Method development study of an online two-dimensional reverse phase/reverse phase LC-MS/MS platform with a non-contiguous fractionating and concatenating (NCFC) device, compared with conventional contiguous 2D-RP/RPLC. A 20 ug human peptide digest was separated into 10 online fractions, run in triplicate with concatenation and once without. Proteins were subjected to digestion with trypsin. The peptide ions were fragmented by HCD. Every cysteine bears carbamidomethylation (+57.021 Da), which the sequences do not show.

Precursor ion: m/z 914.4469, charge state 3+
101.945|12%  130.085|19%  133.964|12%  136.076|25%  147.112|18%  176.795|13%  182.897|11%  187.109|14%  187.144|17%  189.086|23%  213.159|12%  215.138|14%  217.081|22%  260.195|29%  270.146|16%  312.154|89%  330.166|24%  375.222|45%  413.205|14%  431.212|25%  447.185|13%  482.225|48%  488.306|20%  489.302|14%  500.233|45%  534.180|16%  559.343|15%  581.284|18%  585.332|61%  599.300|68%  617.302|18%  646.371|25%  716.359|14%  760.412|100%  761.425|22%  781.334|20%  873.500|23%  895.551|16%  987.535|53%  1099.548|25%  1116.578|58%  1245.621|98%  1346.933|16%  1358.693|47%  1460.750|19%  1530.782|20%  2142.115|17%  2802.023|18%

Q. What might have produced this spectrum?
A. DTITSVVDGYCATLEENINSALDIK [0.99]

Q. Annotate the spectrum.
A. 130.085 [y1-NH3], 136.076 [immonium Y], 147.112 [y1], 187.144 [internal-TI-CO], 189.086 [a2], 215.138 [internal-TI], 217.081 [b2], 260.195 [y2], 312.154 [b3-H2O], 330.166 [b3], 375.222 [y3], 413.205 [b4-H2O], 431.212 [b4], 488.306 [y4], 500.233 [b5-H2O], 559.343 [y5], 599.300 [b6-H2O], 617.302 [b6], 646.371 [y6], 760.412 [y7], 873.500 [y8], 987.535 [y9], 1099.548 [y10-NH3], 1116.578 [y10], 1245.621 [y11], 1358.693 [y12], 1530.782 [y14]

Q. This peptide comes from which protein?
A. Conserved oligomeric Golgi complex subunit 5 (COG5, Q9UP83), residues 274 to 298.

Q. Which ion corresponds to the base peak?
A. Ion y7 is the peak at m/z 760.412: the last 7 residues (NSALDIK), charge 1+.

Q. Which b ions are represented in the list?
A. b2, b3, b4 and b6.

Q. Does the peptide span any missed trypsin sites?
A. Zero missed sites.